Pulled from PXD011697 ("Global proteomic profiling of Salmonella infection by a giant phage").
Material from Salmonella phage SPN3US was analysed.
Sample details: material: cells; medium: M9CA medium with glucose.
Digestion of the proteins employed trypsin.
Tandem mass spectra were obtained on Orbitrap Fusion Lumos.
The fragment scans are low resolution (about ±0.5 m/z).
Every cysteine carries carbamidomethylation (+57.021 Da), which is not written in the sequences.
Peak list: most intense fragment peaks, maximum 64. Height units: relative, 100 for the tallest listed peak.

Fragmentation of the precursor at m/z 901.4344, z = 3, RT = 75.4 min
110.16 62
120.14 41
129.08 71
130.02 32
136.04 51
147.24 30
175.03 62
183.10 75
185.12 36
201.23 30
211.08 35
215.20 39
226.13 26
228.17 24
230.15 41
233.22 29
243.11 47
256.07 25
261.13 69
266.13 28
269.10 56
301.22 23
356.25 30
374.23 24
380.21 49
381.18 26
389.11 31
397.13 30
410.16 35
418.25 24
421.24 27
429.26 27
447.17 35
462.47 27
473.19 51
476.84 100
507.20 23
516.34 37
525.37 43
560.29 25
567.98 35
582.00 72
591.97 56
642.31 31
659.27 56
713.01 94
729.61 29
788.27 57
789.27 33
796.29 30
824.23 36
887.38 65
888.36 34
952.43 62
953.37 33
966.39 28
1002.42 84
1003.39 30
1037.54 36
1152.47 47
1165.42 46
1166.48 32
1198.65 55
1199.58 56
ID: LEHYSGHQPIFDLYDVENEIQR (0.99)
Molecular formula: C121H176N32O39
Bonds covered: 13 of 21
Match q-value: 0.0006
Observed mass: 2701.281 Da
Peak assignments:
110.16,H immonium
120.14,F immonium
136.04,Y immonium
175.03,y1
243.11,b2
380.21,b3
476.84,b8++
525.37,b9++
582.00,b10++
659.27,y5
713.01,b12++
788.27,y6
789.27,y6 M+1
824.23,b7
887.38,y7
888.36,y7 M+1
952.43,b8
953.37,b8 M+1
1002.42,y8
1003.39,y8 M+1
1165.42,y9
1166.48,y9 M+1